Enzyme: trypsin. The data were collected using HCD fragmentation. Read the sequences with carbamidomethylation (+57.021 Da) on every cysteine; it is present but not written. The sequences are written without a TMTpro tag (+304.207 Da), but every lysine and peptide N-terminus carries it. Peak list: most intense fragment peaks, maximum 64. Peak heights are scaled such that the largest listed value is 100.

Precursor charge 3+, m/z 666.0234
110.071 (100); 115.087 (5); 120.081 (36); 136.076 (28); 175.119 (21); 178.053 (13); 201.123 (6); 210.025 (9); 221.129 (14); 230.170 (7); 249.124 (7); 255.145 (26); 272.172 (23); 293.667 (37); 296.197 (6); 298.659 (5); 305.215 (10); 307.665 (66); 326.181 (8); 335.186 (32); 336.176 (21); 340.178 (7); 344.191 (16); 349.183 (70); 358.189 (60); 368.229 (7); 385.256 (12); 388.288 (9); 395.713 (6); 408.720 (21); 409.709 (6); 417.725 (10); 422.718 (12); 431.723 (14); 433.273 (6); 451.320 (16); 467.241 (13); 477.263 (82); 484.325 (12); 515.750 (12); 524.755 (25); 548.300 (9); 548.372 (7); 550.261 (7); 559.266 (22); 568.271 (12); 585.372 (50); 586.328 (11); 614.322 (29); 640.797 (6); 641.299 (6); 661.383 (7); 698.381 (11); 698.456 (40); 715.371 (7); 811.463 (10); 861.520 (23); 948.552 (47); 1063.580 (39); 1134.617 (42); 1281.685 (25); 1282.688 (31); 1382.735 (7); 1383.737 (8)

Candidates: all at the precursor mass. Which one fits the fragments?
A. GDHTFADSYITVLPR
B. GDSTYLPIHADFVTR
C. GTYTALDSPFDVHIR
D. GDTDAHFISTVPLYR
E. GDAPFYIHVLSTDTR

A fits best. Matched fragment ions of the b and y series: 21 for A, 2 for B, 1 for C, 4 for D and 3 for E.

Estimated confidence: 99%
Assigned peaks: imm H at 110.071 | b2 at 477.263 | b4-H2O++ at 349.183 | b3++ at 307.665 | b4++ at 358.189 | y5 at 585.372 | y8 at 948.552 | y10 at 1134.617 | y6 at 698.456 | y9 at 1063.580 | imm F at 120.081 | y11 13C at 1282.688 | b3 at 614.322 | imm Y at 136.076 | y2-NH3 at 255.145 | y11 at 1281.685 | b7++ at 524.755 | y2 at 272.172 | y7 at 861.520 | b8-H2O++ at 559.266 | y1 at 175.119 | int TF-CO at 221.129 | b5++ at 431.723 | b6++ at 467.241 | b8++ at 568.271 | b7-H2O++ at 515.750 | b5-H2O++ at 422.718 | y3 at 385.256 | y4 at 484.325 | a3 at 586.328 | intact tag at 305.215 | y12 13C at 1383.737 | int TF at 249.124 | b4 at 715.371 | y3-NH3 at 368.229 | y12 at 1382.735 | b9-H2O++ 13C at 641.299 | b9-H2O++ at 640.797 | int TV at 201.123 | b3-H2O++ at 298.659